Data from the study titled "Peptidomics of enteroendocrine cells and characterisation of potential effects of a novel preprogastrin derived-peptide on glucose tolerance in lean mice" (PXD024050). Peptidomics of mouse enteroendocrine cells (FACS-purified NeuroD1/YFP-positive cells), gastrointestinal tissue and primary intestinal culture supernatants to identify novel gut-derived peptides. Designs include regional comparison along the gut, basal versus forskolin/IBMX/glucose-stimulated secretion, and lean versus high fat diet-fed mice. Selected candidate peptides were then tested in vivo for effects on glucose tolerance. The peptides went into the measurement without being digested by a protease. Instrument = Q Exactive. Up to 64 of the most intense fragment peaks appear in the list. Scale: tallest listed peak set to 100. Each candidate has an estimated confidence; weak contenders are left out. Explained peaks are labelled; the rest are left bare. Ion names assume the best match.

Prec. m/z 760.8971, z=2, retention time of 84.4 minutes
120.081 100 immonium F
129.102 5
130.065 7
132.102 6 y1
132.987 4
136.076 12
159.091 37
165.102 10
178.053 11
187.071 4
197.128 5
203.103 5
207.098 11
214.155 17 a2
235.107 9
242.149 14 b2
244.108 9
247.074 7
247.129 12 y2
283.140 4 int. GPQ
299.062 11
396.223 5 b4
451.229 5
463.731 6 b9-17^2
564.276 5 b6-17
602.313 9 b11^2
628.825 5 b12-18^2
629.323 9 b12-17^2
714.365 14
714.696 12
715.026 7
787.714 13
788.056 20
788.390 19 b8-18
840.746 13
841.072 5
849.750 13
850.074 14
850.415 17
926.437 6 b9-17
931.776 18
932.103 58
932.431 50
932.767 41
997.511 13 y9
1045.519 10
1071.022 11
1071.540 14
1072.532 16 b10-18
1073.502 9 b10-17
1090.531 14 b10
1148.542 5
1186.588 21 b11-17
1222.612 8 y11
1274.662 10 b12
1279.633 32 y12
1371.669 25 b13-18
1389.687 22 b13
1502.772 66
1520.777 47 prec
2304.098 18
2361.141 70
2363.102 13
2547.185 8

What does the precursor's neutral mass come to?
Evaluating 2 × (m/z − 1.00728) gives 1519.780 Da.

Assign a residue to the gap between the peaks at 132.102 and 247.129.
The observed gap, 115.027, agrees with the residue mass of aspartate (D), 115.027.

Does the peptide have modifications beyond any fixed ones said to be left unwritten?
No modification to report.

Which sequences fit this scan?
QLGPQGPQHFIADL (prob. 99%)

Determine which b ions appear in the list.
b2, b4, b10, b11, b12 and b13.

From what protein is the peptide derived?
Gastrin (Gast, P48757), residues 59 to 72.

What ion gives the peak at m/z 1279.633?
m/z 1279.633 is identified as y12, representing the last 12 residues (GPQGPQHFIADL), charge 1+.

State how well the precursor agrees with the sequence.
Calculated m/z: 760.8964; error: +0.9 ppm.